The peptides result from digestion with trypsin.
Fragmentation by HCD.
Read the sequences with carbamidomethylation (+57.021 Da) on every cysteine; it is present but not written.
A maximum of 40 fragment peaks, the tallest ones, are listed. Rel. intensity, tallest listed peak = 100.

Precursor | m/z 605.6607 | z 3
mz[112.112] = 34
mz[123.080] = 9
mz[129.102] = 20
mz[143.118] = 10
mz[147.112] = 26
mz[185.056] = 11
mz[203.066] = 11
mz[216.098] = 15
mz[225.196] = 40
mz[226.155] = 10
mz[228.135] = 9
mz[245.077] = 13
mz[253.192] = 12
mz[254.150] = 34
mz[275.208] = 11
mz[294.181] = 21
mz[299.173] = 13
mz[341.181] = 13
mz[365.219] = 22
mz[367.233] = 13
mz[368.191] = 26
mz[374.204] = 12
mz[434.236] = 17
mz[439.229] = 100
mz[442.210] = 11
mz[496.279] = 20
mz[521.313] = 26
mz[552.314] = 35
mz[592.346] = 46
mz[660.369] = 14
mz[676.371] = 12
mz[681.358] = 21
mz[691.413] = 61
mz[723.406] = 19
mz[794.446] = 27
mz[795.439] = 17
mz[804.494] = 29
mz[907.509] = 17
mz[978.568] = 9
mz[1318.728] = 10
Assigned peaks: 147.112 y1 +K; 294.181 y2 +F; 365.219 y3 +A; 521.313 y5 +GV; 592.346 y6 +A; 691.413 y7 +V; 804.494 y8 +L; 254.150 b2 +(+26)-VQ; 368.191 b4 +GG; 439.229 b5 +A; 552.314 b6 +L; 681.358 b7 +E; 129.102 y1-H2O; 226.155 a2; 185.056 DS-H2O internal; 203.066 DS internal; 216.098 SQ internal; 228.135 VAG internal; 245.077 ED internal; 299.173 GGAL internal
Suggested sequence: (+26)-VQGGALEDSQLVAGVAFK [0.90]
Monoisotopic mass: 1813.9574 Da
Mass error: +1.6 ppm
Cleavages seen: 12 of 17
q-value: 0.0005
Measured neutral mass: 1813.960 Da